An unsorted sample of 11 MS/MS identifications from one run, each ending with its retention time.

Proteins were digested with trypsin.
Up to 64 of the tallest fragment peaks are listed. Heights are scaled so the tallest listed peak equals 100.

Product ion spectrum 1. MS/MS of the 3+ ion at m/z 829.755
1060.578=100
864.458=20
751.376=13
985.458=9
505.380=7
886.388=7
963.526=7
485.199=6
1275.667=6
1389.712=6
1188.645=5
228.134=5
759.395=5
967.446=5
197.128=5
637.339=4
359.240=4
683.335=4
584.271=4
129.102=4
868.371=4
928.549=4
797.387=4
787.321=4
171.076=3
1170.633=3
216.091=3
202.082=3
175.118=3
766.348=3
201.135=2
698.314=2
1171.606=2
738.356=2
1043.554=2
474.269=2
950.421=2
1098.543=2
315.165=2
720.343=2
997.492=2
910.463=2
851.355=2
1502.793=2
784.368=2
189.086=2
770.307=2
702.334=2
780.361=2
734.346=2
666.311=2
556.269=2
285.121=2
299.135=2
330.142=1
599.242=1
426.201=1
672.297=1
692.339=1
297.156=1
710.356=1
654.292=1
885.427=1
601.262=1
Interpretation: STNPNSADVVLNSQPVLNYDALR - 0.99
Identified fragments:
| m/z | ion |
|---|---|
| 171.076 | b2-H2O |
| 175.118 | y1 |
| 189.086 | b2 |
| 197.128 | internal-PV |
| 202.082 | internal-NS |
| 228.134 | internal-LN |
| 285.121 | b3-H2O |
| 297.156 | internal-LNS-H2O |
| 299.135 | internal-PNS |
| 315.165 | internal-LNS |
| 330.142 | internal-NSQ |
| 359.240 | y3 |
| 474.269 | y4 |
| 485.199 | internal-PNSAD |
| 584.271 | internal-PNSADV |
| 601.262 | b6 |
| 637.339 | y5 |
| 654.292 | b7-H2O |
| 672.297 | b7 |
| 734.346 | y6-NH3 |
| 751.376 | y6 |
| 787.321 | b8 |
| 864.458 | y7 |
| 868.371 | b9-H2O |
| 886.388 | b9 |
| 963.526 | y8 |
| 967.446 | b10-H2O |
| 985.458 | b10 |
| 1043.554 | y9-NH3 |
| 1060.578 | y9 |
| 1098.543 | b11 |
| 1170.633 | y10-H2O |
| 1171.606 | y10-NH3 |
| 1188.645 | y10 |
| 1275.667 | y11 |
| 1389.712 | y12 |
| 1502.793 | y13 |
tR = 49.9 min

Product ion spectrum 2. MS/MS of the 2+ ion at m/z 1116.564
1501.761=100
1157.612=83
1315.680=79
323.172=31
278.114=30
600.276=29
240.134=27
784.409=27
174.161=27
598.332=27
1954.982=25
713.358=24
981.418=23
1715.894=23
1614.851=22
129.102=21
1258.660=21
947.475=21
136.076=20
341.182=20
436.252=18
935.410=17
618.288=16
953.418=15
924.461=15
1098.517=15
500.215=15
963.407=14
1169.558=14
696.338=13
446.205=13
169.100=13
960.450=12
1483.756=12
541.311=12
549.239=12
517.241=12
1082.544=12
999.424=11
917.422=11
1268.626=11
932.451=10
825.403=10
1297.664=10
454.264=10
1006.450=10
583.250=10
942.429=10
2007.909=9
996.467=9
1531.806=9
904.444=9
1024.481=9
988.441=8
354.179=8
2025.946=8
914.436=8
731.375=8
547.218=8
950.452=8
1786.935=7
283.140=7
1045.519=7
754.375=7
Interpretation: YNPAATIWGTPLYWGHAVSK - 0.99
Identified fragments:
| m/z | ion |
|---|---|
| 129.102 | y1-H2O |
| 136.076 | immonium Y |
| 240.134 | internal-PAA |
| 278.114 | b2 |
| 283.140 | internal-NPA |
| 341.182 | internal-PAAT |
| 354.179 | internal-NPAA |
| 446.205 | b4 |
| 454.264 | internal-PAATI |
| 500.215 | b5-NH3 |
| 517.241 | b5 |
| 541.311 | y5 |
| 598.332 | y6 |
| 600.276 | b6-H2O |
| 618.288 | b6 |
| 713.358 | b7-H2O |
| 731.375 | b7 |
| 784.409 | y7 |
| 947.475 | y8 |
| 1157.612 | y10 |
| 1258.660 | y11 |
| 1268.626 | b12-NH3 |
| 1297.664 | y12-H2O |
| 1315.680 | y12 |
| 1483.756 | y13-H2O |
| 1501.761 | y13 |
| 1614.851 | y14 |
| 1715.894 | y15 |
| 1786.935 | y16 |
tR = 58.0 min

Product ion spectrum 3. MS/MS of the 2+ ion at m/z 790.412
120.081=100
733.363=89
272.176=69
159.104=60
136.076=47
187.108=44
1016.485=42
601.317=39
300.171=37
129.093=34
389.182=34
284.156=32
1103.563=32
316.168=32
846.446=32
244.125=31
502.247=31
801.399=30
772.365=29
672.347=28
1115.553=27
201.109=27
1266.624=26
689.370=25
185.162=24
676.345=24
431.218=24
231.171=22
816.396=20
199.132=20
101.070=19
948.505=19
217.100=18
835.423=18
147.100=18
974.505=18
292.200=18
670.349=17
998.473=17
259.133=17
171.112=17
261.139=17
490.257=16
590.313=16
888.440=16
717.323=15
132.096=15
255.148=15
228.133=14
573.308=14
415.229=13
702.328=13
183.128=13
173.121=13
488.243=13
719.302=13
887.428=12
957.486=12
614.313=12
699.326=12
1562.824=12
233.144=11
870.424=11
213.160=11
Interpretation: WIMAVAESQVFSVL - 0.99
Identified fragments:
| m/z | ion |
|---|---|
| 101.070 | immonium Q |
| 120.081 | immonium F |
| 213.160 | y2-H2O |
| 231.171 | y2 |
| 272.176 | a2 |
| 300.171 | b2 |
| 316.168 | internal-IMA |
| 431.218 | b3 |
| 502.247 | b4 |
| 601.317 | b5 |
| 672.347 | b6 |
| 801.399 | b7 |
| 870.424 | b8-H2O |
| 888.440 | b8 |
| 998.473 | b9-H2O |
| 1016.485 | b9 |
| 1115.553 | b10 |
tR = 85.6 min

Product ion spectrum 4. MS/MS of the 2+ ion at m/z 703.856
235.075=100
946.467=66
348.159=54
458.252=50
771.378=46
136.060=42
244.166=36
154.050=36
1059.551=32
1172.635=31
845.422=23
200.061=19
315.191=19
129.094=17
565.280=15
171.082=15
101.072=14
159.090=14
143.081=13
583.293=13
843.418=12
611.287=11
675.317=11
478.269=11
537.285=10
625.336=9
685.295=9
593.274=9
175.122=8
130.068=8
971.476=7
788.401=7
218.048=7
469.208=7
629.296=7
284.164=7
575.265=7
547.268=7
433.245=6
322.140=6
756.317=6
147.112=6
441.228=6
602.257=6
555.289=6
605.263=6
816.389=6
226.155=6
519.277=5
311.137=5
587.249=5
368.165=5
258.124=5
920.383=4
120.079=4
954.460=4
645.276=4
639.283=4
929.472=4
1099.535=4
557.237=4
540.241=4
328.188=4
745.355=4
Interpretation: SM(ox)LITGYFYAPK - 0.99
Identified fragments:
| m/z | ion |
|---|---|
| 120.079 | immonium F |
| 147.112 | y1 |
| 226.155 | y2-H2O |
| 235.075 | b2 |
| 244.166 | y2 |
| 311.137 | internal-YF |
| 322.140 | internal-TGY |
| 348.159 | b3 |
| 469.208 | internal-TGYF |
| 478.269 | y4 |
| 625.336 | y5 |
| 771.378 | y6-NH3 |
| 788.401 | y6 |
| 845.422 | y7 |
| 946.467 | y8 |
| 1059.551 | y9 |
| 1172.635 | y10 |
tR = 44.6 min

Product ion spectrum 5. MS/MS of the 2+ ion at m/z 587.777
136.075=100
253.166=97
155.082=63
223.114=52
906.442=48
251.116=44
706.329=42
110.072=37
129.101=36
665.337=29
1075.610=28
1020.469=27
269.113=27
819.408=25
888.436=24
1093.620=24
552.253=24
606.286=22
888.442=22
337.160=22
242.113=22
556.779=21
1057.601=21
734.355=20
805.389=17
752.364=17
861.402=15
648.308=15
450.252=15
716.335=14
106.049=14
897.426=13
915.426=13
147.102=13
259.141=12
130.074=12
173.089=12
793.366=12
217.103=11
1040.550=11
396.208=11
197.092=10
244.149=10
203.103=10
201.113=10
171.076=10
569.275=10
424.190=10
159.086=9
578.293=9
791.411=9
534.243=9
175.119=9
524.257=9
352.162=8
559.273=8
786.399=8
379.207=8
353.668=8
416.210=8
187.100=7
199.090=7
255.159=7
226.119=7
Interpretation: GPSQAQHISYS - 0.99
Identified fragments:
| m/z | ion |
|---|---|
| 106.049 | y1 |
| 110.072 | immonium H |
| 136.075 | immonium Y |
| 155.082 | b2 |
| 242.113 | b3 |
| 269.113 | y2 |
| 337.160 | internal-AQH |
| 352.162 | b4-H2O |
| 353.668 | b7++ |
| 379.207 | internal-QHI |
| 424.190 | b5-NH3 |
| 559.273 | y10++ |
| 569.275 | b6 |
| 606.286 | y5 |
| 706.329 | b7 |
| 716.335 | y6-H2O |
| 734.355 | y6 |
| 791.411 | a8 |
| 805.389 | y7 |
| 819.408 | b8 |
| 888.436 | b9-H2O |
| 906.442 | b9 |
| 915.426 | y8-H2O |
| 1020.469 | y9 |
tR = 6.2 min

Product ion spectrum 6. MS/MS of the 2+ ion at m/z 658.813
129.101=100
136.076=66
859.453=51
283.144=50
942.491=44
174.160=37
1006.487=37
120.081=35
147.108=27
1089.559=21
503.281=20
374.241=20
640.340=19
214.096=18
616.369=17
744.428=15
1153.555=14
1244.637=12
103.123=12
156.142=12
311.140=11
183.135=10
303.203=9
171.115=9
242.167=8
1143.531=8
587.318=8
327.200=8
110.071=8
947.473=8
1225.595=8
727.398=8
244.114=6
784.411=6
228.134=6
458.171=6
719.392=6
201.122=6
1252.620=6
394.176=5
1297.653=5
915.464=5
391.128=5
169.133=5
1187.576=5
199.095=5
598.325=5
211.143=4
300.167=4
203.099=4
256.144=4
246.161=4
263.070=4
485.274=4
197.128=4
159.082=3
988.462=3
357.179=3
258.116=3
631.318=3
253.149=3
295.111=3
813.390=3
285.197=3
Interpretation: YFM(ox)DQIEAGVK - 0.99
Identified fragments:
| m/z | ion |
|---|---|
| 120.081 | immonium F |
| 129.101 | y1-H2O |
| 136.076 | immonium Y |
| 228.134 | internal-AGV |
| 263.070 | internal-M(ox)D |
| 283.144 | a2 |
| 295.111 | internal-FM(ox) |
| 303.203 | y3 |
| 311.140 | b2 |
| 357.179 | internal-DQI |
| 374.241 | y4 |
| 391.128 | internal-M(ox)DQ |
| 394.176 | b3-CH4SO |
| 458.171 | b3 |
| 485.274 | y5-H2O |
| 503.281 | y5 |
| 616.369 | y6 |
| 727.398 | y7-NH3 |
| 744.428 | y7 |
| 859.453 | y8 |
| 942.491 | y9-CH4SO |
| 1006.487 | y9 |
| 1089.559 | y10-CH4SO |
| 1153.555 | y10 |
tR = 22.3 min

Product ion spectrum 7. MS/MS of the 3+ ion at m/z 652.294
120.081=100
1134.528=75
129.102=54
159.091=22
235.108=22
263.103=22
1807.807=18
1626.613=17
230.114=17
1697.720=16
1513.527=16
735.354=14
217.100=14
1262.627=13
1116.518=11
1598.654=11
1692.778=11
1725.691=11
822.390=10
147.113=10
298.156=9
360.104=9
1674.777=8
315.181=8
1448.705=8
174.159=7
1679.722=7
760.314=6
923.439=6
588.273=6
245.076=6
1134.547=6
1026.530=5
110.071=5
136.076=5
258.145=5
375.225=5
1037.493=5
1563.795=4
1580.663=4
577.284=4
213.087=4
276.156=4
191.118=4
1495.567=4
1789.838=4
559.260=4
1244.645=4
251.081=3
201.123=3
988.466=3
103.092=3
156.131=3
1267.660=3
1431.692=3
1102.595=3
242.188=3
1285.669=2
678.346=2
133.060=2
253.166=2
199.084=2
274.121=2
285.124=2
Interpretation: FDEDWKPNTSGTSDVEK - 0.99
Identified fragments:
| m/z | ion |
|---|---|
| 120.081 | immonium F |
| 129.102 | y1-H2O |
| 147.113 | y1 |
| 159.091 | immonium W |
| 235.108 | a2 |
| 245.076 | internal-DE |
| 258.145 | y2-H2O |
| 263.103 | b2 |
| 276.156 | y2 |
| 315.181 | internal-WK |
| 360.104 | internal-DED |
| 375.225 | y3 |
| 559.260 | y11-NH3++ |
| 577.284 | y5 |
| 735.354 | y7 |
| 822.390 | y8 |
| 923.439 | y9 |
| 1116.518 | y11-H2O |
| 1134.528 | y11 |
| 1262.627 | y12 |
| 1431.692 | y13-NH3 |
| 1448.705 | y13 |
| 1580.663 | b14 |
| 1674.777 | y15-H2O |
| 1679.722 | b15 |
| 1692.778 | y15 |
| 1807.807 | y16 |
tR = 16.3 min

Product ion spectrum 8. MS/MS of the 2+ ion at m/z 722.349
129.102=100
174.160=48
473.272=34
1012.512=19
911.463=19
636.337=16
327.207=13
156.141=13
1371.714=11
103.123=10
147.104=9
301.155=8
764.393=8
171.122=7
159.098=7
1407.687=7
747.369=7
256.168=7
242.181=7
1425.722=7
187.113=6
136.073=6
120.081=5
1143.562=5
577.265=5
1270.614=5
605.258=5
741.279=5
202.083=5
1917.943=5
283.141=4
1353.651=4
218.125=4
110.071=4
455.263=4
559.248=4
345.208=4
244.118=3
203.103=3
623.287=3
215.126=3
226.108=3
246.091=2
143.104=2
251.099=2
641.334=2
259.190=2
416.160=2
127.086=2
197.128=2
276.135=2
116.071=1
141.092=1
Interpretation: VSNMTFQYPGTAK - 0.99
Identified fragments:
| m/z | ion |
|---|---|
| 120.081 | immonium F |
| 129.102 | y1-H2O |
| 136.073 | immonium Y |
| 283.141 | b3-H2O |
| 301.155 | b3 |
| 455.263 | y5-H2O |
| 473.272 | y5 |
| 636.337 | y6 |
| 747.369 | y7-NH3 |
| 764.393 | y7 |
| 911.463 | y8 |
| 1012.512 | y9 |
| 1143.562 | y10 |
tR = 25.5 min

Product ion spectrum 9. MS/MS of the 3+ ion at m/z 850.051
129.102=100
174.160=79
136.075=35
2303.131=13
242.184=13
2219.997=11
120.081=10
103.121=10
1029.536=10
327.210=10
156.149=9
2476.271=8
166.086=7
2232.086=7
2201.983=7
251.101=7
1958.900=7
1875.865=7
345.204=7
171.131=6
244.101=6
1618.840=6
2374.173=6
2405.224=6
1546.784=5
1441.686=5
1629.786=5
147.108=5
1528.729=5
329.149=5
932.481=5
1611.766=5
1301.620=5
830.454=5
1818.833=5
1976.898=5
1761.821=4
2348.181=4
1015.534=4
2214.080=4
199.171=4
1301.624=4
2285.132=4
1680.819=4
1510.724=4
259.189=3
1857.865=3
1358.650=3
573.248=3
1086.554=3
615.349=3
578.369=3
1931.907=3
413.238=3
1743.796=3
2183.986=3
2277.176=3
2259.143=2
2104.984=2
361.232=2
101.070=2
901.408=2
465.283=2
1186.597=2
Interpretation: LITHIHDGQGNDGTSTGGGGTQDYF - 0.99
Identified fragments:
| m/z | ion |
|---|---|
| 101.070 | immonium Q |
| 120.081 | immonium F |
| 136.075 | immonium Y |
| 166.086 | y1 |
| 329.149 | y2 |
| 465.283 | b4 |
| 578.369 | b5 |
| 830.454 | b7 |
| 901.408 | b19-NH3++ |
| 1015.534 | b9 |
| 1186.597 | b11 |
| 1301.624 | b12 |
| 1358.650 | b13 |
| 1441.686 | b14-H2O |
| 1528.729 | b15-H2O |
| 1743.796 | b18-H2O |
| 1761.821 | b18 |
| 1818.833 | b19 |
| 1857.865 | b20-H2O |
| 1875.865 | b20 |
| 1958.900 | b21-H2O |
| 1976.898 | b21 |
| 2104.984 | b22 |
| 2201.983 | b23-H2O |
| 2219.997 | b23 |
tR = 23.9 min

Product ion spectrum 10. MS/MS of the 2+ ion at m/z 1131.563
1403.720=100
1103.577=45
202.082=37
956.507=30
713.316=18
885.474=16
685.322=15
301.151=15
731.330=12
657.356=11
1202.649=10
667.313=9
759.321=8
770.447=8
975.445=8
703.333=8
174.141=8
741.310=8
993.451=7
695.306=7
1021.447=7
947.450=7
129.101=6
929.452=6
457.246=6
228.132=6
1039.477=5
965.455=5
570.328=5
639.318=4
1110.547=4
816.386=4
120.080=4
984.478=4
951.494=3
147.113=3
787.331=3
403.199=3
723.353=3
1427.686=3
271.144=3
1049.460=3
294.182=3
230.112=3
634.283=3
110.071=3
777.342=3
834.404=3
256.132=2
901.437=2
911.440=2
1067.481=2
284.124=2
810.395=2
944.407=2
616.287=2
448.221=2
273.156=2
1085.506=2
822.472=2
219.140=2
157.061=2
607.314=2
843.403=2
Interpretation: FNGSPDIKSNVFADLSLYFK - 0.90
Identified fragments:
| m/z | ion |
|---|---|
| 120.080 | immonium F |
| 129.101 | y1-H2O |
| 147.113 | y1 |
| 202.082 | internal-SN |
| 294.182 | y2 |
| 301.151 | internal-SNV |
| 448.221 | internal-SNVF |
| 457.246 | y3 |
| 570.328 | y4 |
| 657.356 | y5 |
| 713.316 | b7-H2O |
| 731.330 | b7 |
| 770.447 | y6 |
| 885.474 | y7 |
| 956.507 | y8 |
| 1103.577 | y9 |
| 1202.649 | y10 |
| 1403.720 | y12 |
tR = 75.6 min

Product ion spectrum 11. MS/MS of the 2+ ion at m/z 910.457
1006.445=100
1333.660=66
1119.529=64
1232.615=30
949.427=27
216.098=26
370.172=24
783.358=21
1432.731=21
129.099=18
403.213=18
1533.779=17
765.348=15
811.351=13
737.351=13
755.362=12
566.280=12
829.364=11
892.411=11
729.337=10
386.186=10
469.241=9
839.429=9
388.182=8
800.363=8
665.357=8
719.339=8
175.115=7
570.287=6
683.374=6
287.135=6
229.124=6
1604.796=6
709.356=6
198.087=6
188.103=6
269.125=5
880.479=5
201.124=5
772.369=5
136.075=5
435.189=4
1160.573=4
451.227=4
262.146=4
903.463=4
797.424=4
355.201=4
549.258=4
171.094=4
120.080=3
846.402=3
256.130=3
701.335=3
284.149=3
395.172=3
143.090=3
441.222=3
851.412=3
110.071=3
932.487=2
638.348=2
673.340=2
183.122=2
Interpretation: NTATVTLLGGYYYPMR - 0.99
Identified fragments:
| m/z | ion |
|---|---|
| 136.075 | immonium Y |
| 188.103 | a2 |
| 198.087 | b2-H2O |
| 201.124 | internal-TV |
| 216.098 | b2 |
| 269.125 | b3-H2O |
| 287.135 | b3 |
| 370.172 | b4-H2O |
| 386.186 | y3-NH3 |
| 388.182 | b4 |
| 403.213 | y3 |
| 469.241 | b5-H2O |
| 566.280 | y4 |
| 570.287 | b6-H2O |
| 683.374 | b7-H2O |
| 729.337 | y5 |
| 892.411 | y6 |
| 949.427 | y7 |
| 1006.445 | y8 |
| 1119.529 | y9 |
| 1232.615 | y10 |
| 1333.660 | y11 |
| 1432.731 | y12 |
| 1533.779 | y13 |
tR = 54.0 min